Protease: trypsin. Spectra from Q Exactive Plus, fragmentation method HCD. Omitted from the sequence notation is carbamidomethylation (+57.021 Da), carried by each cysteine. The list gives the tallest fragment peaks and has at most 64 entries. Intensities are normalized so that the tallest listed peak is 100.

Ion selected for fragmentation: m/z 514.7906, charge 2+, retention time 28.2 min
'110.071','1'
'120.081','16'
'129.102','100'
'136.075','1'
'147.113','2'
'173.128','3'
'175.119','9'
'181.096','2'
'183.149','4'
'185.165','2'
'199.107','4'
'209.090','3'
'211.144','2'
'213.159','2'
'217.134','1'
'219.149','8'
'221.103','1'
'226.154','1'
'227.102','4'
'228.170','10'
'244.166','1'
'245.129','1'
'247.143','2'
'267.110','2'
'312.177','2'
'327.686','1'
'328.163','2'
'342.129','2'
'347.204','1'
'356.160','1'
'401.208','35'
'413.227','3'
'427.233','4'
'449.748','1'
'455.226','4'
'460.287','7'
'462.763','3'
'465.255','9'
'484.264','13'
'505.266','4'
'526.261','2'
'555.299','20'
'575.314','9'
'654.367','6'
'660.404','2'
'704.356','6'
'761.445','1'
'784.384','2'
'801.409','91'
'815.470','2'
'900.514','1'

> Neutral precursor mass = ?
First m/z − 1.00728, then × 2: 1027.567 Da.

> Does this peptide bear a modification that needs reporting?
No, none.

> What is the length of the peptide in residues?
Residues: 9.

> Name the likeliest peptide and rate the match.
  VKPEDLATR, secure

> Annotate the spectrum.
175.119	y(1)
211.144	b(2)-NH3
226.154	int KP
228.170	b(2)
342.129	int PED
347.204	y(3)
401.208	y(7)++
460.287	y(4)
465.255	y(8)++
575.314	y(5)
704.356	y(6)
784.384	y(7)-NH3
801.409	y(7)
Another precursor seems to contribute: EPFVAATHR/2 at m/z 514.27, with b(2) 227.102, y(2) 312.177, y(3) 413.227, y(4) 484.264, y(5) 555.299, y(6) 654.367